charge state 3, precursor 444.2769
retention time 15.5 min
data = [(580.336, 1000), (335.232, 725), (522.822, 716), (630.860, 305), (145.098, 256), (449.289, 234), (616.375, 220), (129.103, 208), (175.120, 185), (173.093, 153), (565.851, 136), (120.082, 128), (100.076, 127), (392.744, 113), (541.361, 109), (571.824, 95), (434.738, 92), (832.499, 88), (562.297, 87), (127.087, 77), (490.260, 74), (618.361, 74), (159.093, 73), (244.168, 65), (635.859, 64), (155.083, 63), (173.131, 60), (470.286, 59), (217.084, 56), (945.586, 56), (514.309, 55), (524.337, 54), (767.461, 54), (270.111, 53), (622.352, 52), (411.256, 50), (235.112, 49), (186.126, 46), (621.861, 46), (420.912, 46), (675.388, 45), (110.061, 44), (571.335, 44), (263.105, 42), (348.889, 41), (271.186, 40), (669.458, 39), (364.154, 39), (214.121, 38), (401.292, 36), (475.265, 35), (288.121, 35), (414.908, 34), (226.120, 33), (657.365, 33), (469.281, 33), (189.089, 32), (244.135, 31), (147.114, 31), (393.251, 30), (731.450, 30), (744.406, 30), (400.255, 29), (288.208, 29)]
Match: VTGKLTIKDVTR [high, 90%]
Calculated mass: 1329.7980 Da
Error: +8.2 ppm
Backbone bonds with an ion: 8 of 11
From protein: Polyisoprenoid-binding protein (C3Y92_03155, A0A4P6HGM1)
Order not fixed by the main ion series: G3-K4, D9-T11
Peak identities: 173.131 -> a2+, 175.120 -> y1+, 411.256 -> y11+++, 470.286 -> b9-NH3++, 490.260 -> y4+, 565.851 -> y10++, 616.375 -> y11++, 618.361 -> y5+, 731.450 -> y6+, 832.499 -> y7+, 945.586 -> y8+

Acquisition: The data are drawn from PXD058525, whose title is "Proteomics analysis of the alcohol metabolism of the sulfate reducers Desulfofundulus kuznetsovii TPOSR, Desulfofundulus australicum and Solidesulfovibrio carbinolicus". Sample details: material: cells; genotype: wild type; treatment: electron donor: methanol; dose: 20 mM; medium: sulfate basal medium with cobalt and vitamin B12; time: mid-exponential phase. The protease used was trypsin. MS/MS on Orbitrap Exploris 480, fragmentation by HCD.